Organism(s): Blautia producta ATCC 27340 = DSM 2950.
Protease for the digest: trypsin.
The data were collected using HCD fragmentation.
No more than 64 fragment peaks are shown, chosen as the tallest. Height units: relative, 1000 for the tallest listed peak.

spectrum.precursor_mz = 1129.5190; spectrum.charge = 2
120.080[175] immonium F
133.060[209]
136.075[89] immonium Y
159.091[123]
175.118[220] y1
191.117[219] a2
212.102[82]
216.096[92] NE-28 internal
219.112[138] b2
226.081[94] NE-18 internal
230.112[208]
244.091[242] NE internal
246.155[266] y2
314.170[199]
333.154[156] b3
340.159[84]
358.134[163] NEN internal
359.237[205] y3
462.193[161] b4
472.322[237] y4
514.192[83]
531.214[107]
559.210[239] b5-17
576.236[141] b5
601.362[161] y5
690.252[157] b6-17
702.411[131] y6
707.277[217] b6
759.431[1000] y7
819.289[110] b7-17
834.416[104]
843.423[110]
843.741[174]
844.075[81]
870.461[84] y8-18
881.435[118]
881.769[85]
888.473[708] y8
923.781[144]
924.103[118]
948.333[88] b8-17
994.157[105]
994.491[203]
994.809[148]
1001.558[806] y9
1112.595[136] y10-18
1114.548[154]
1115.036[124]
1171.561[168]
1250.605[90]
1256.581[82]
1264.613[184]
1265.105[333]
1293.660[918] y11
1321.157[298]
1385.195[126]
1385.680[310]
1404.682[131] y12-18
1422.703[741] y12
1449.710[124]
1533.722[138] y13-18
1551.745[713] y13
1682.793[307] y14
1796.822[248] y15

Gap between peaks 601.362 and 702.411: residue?
Observed 101.049, residue mass 101.048, matched to threonine (T).

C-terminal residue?
Arginine (R).

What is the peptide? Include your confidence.
AFNENMEEYELEGTELLAR
Probability correct: 0.99

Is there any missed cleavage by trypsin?
No, none.